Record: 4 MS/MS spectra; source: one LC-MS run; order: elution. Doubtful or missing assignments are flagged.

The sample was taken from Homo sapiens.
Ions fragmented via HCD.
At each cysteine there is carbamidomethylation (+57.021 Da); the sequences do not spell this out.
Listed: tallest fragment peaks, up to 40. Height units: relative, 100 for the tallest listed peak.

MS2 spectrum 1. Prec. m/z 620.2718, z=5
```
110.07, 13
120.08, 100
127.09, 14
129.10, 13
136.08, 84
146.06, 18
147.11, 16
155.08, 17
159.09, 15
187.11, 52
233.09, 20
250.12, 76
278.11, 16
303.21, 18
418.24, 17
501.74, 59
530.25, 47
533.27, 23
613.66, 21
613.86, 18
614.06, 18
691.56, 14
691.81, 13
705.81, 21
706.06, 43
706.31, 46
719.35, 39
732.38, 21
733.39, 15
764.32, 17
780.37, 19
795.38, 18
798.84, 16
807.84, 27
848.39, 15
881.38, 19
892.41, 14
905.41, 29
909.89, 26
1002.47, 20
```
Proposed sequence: NYGPGHGYDGEERAVSDSFGPGEWDDRK
Estimated confidence: 90%
Explained intensity: 62%; Bond coverage: 10 of 27; Residues whose order the peaks leave open: N1-Y2, G3-F19
Peaks accounted for:
147.11 y1
303.21 y2
418.24 y3
533.27 y4
719.35 y5
848.39 y6
905.41 y7
1002.47 y8
501.74 y8²⁺
530.25 y9²⁺
278.11 b2
129.10 y1-H2O
250.12 a2
127.09 GP-CO internal
155.08 GP internal
187.11 VS internal
110.07 imm H
120.08 imm F
136.08 imm Y
159.09 imm W

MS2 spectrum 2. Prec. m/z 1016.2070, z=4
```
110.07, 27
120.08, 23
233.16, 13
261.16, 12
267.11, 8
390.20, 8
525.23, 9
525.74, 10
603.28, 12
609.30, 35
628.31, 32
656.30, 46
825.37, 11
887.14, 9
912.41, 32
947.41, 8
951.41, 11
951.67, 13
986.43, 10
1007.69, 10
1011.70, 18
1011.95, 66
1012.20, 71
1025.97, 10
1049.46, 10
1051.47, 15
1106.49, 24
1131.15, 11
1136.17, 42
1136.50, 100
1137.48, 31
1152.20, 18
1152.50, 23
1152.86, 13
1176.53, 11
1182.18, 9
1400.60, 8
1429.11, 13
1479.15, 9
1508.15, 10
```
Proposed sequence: FLEEHPGGEEVLREQAGGDATENFEDVGHSTDAREM(+15.99)S
Estimated confidence: 60%
Peaks accounted for:
1136.17 y32³⁺
261.16 b2
390.20 b3
656.30 b5
1025.97 b19²⁺
1176.53 b22²⁺
1429.11 b26²⁺
233.16 a2
628.31 a5
1011.70 p-H2O⁴⁺
1011.95 p-NH3⁴⁺
110.07 imm H
120.08 imm F
1012.20 p-NH3⁴⁺+i
1136.50 y32³⁺+i

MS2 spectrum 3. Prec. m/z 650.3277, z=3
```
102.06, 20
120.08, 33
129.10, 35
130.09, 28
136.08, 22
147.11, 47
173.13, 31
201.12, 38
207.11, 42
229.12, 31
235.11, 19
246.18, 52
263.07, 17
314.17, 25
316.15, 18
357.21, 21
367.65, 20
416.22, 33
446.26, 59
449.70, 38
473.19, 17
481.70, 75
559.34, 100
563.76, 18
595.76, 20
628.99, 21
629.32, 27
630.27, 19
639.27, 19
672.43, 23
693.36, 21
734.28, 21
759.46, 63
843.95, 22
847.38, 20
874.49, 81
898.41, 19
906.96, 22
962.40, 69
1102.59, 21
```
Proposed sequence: M(+15.99)DNNRSLDLDSIIAEVK
Estimated confidence: 99%
Explained intensity: 80%; Bond coverage: 11 of 16; Residues whose order the peaks leave open: M1-D2, N3-S6, A14-E15
Peaks accounted for:
147.11 y1
246.18 y2
446.26 y4
559.34 y5
672.43 y6
759.46 y7
874.49 y8
1102.59 y10
843.95 y15²⁺
263.07 b2
734.28 b6
367.65 b6²⁺
847.38 b7
962.40 b8
481.70 b8²⁺
595.76 b10²⁺
639.27 b11²⁺
129.10 y1-H2O
130.09 y1-NH3
357.21 y3-H2O
473.19 b8-NH3²⁺
630.27 b11-H2O²⁺
628.99 p-CH4SO³⁺
173.13 SL-CO internal
201.12 SL internal
229.12 LD internal
314.17 IAE internal
316.15 SLD internal
102.06 imm E
629.32 p-CH4SO³⁺+i

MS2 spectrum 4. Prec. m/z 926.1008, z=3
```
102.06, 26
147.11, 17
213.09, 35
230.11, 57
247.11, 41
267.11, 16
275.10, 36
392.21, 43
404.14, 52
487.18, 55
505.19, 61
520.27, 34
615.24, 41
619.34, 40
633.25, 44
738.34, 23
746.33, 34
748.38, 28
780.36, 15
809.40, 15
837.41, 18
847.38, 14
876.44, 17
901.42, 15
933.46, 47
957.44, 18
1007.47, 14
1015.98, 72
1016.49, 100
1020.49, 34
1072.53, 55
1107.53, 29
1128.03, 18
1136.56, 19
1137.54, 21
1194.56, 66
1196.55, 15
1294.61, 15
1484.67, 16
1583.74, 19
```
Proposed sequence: (-17.03)-QYETQITQIEHEVSSSGQEVQSSAK
Estimated confidence: 99%
Explained intensity: 83%; Bond coverage: 17 of 24; Residues whose order the peaks leave open: Q1-Y2, Q8-E10, H11-V13, S22-A24
Peaks accounted for:
147.11 y1
392.21 y4
520.27 y5
619.34 y6
748.38 y7
876.44 y8
933.46 y9
1020.49 y10
1107.53 y11
1194.56 y12
780.36 y15²⁺
1015.98 y19²⁺
1072.53 y20²⁺
1136.56 y21²⁺
275.10 b2
404.14 b3
505.19 b4
633.25 b5
746.33 b6
847.38 b7
1007.47 y19-NH3²⁺
487.18 b4-H2O
615.24 b5-H2O
247.11 a2
230.11 TQ internal
267.11 EH internal
102.06 imm E
1016.49 y19²⁺+i